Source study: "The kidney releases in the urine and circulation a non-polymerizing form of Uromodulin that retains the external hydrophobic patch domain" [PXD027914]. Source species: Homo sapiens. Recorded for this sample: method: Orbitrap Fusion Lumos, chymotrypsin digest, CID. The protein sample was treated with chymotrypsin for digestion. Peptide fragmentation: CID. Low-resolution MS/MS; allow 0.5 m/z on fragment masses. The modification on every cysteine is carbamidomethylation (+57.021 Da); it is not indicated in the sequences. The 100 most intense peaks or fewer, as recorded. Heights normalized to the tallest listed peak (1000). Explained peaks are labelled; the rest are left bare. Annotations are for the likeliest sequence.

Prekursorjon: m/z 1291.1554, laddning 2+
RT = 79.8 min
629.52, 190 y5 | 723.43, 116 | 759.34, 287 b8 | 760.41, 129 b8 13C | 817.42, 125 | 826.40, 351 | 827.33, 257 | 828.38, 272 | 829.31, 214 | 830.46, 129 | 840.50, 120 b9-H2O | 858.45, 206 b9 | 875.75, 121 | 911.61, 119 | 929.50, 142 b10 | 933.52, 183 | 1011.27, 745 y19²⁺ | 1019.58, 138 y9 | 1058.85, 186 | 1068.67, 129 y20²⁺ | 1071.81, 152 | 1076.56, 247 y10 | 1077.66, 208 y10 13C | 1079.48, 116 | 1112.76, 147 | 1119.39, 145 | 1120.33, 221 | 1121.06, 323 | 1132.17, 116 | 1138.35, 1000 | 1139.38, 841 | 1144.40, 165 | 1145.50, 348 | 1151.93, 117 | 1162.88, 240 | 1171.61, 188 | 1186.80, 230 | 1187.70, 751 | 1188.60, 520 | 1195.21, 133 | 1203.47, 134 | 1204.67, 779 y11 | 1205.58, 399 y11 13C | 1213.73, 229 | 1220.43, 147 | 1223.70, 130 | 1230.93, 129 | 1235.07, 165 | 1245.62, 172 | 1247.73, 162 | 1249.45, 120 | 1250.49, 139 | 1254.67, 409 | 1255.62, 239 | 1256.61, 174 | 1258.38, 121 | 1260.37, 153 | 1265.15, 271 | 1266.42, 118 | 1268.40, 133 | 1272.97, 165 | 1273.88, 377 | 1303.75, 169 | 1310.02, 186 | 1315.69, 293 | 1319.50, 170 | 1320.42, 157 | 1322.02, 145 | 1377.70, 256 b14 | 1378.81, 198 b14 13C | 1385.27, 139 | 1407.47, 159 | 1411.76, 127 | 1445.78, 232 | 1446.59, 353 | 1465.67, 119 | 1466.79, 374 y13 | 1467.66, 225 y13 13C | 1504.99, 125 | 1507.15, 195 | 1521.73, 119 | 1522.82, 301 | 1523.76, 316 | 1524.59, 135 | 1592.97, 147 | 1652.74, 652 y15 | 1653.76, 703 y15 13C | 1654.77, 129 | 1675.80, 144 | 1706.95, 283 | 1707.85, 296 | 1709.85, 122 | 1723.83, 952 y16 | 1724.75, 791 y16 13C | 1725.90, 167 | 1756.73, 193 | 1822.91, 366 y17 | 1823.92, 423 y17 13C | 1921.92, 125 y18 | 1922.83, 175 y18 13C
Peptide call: GVTTSDVVVAGEFDQGSSSEKIQKL
Confidence: firm
Elemental formula: C110H181N29O42 | Error: +1.7 ppm | Intensity explained: 35% | Backbone bonds with an ion: 11 of 24 | From protein: Chymotrypsinogen A (P00766) | Residues: 59-83 | Precursor neutral mass: 2580.296 Da